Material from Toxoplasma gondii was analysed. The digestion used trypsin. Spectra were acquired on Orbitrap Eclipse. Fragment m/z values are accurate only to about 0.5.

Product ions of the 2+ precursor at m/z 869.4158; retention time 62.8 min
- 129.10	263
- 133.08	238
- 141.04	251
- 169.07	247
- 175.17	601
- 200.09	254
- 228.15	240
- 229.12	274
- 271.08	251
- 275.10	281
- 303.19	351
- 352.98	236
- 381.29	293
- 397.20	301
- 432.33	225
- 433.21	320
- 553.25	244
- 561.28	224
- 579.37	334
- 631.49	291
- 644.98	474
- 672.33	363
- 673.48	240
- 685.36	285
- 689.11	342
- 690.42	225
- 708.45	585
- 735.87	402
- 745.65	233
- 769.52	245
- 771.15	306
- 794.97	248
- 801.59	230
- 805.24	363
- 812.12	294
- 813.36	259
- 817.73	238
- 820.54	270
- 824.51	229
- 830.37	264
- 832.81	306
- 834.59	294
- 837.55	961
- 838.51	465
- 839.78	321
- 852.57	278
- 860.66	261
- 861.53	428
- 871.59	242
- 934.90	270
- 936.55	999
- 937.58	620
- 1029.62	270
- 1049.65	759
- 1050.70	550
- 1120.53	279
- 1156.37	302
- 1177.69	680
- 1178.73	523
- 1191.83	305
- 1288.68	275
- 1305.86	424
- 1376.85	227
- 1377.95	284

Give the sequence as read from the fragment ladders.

Precursor m/z 869.4158 at 2+ works out to 1736.817 Da neutral mass.

y ladder, starting at 19.018 for water plus a proton, read from the C-terminus:
y1 175.17: +156.15 = R
y2 303.19: +128.02 = K/Q
y3 432.33: +129.14 = E
y4 579.37: +147.04 = F
y5 708.45: +129.08 = E
y6 837.55: +129.10 = E
y7 936.55: +99.00 = V
y8 1049.65: +113.10 = L/I
y9 1177.69: +128.04 = K/Q
y10 1305.86: +128.17 = K/Q
y11 1376.85: +70.99 = A
Step from the last y ion to MH+: 360.97 = an unresolved gap

b ladder, read from the N-terminal end, beginning with a proton (1.007):
b(n) 275.10: +274.09 = possibly C(+57.02) + N, or H + H
b(n) 433.21: +158.11 = possibly A + S, or G + T
b(n) 561.28: +128.07 = K/Q

Joining the ladders at b 275.10 and y 1376.85: 86.88 = S

So far the sequence reads [274.09 Da]SA(K/Q)(K/Q)LVEEFE(K/Q)R, with masses in place of the unread parts. L = Leu or Ile.

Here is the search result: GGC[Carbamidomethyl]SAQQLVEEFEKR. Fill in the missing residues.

274.09 Da is GGC[Carbamidomethyl], whose residues add up to 274.074.
Its calculated mass is 1736.815 Da, and the precursor gives 1736.817.

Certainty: confident
Fragment annotation:
175.17 y1
275.10 b3
303.19 y2
432.33 y3
433.21 b5
561.28 b6
579.37 y4
672.33 b7-NH3
689.11 y11²⁺
690.42 y5-H2O
708.45 y5
820.54 y6-NH3
837.55 y6
838.51 y6+i
860.66 precursor-H2O²⁺
936.55 y7
937.58 y7+i
1049.65 y8
1050.70 y8+i
1177.69 y9
1178.73 y9+i
1288.68 y10-NH3 or b12-H2O
1305.86 y10
1376.85 y11